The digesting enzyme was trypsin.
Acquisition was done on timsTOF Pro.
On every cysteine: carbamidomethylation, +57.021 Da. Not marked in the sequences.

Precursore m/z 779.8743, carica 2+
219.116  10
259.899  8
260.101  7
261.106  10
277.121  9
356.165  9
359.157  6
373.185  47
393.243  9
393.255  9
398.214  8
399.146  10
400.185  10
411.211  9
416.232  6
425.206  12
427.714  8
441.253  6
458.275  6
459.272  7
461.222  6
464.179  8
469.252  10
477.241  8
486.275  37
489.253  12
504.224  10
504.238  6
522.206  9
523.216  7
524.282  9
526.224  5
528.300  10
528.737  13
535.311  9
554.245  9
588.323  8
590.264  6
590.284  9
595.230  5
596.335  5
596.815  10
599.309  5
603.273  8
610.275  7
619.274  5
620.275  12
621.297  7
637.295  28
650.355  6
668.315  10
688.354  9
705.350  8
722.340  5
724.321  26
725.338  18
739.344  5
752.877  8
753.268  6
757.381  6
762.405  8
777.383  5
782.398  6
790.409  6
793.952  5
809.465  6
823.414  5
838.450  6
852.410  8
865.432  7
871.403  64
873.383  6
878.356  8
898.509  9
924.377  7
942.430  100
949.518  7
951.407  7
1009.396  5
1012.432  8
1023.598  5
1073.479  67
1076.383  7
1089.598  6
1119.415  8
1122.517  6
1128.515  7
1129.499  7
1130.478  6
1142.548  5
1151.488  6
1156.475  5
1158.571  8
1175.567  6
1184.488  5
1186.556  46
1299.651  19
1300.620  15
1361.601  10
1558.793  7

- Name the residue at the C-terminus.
  The residue is arginine (R).

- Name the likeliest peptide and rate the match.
  MQLLMAFSPDSYR (very strong)

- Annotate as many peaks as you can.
  - y8, 942.430
- y9, 1073.479
- y7, 871.403
- b3, 373.185
- y10, 1186.556
- b4, 486.275
- y5, 637.295
- y6, 724.321
- y11, 1299.651
- y9-NH3 2+, 528.737
- y5-NH3, 620.275
- y3, 425.206
- b4-NH3, 469.252
- b3-NH3, 356.165
- b6, 688.354
- y12-H2O 2+, 705.350
- y4-NH3, 523.216
- y5-H2O, 619.274
- b5-H2O, 599.309

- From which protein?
  SWIM zinc finger (SAMN05444388_102265, A0A1M5IV19), residues 269 to 281 (not unique: other genes encoding it, 1).